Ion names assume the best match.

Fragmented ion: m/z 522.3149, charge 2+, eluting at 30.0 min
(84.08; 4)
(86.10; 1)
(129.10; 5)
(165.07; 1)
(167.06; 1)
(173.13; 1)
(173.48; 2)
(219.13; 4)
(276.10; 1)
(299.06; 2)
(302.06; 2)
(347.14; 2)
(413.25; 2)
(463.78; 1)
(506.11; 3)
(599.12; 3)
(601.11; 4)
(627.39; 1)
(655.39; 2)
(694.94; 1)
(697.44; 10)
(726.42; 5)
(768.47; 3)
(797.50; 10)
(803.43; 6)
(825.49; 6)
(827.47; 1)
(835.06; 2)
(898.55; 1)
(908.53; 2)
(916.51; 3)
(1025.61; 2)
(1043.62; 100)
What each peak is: 219.13 is y2; 655.39 is b5; 726.42 is b6; 825.49 is b7; 413.25 is b7²⁺; 463.78 is b8²⁺; 908.53 is b8-H2O; 627.39 is a5; 797.50 is a7; 1043.62 is precursor; 84.08 is K-NH3 immonium; 86.10 is L/I immonium
Top hit: RLKQEAVTV
Confidence: highly likely
Formula: C45H82N14O14
Precursor mass error: +1.7 ppm
Explained intensity: 71%
Bonds covered: 4 of 8
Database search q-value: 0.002
Organism: Homo sapiens

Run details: Origin (species): Homo sapiens. Recorded for this sample: run type: fraction series; strain: SK-N-MC expressing HLA-A*02:01; material: cells; health: Ewing sarcoma; treatment: untreated; extract: HLA class I peptides (bb7.2 immunoprecipitation); fraction: 3. The spectra come from peptides that were not subjected to protease digestion. Analysis was carried out on Orbitrap Fusion.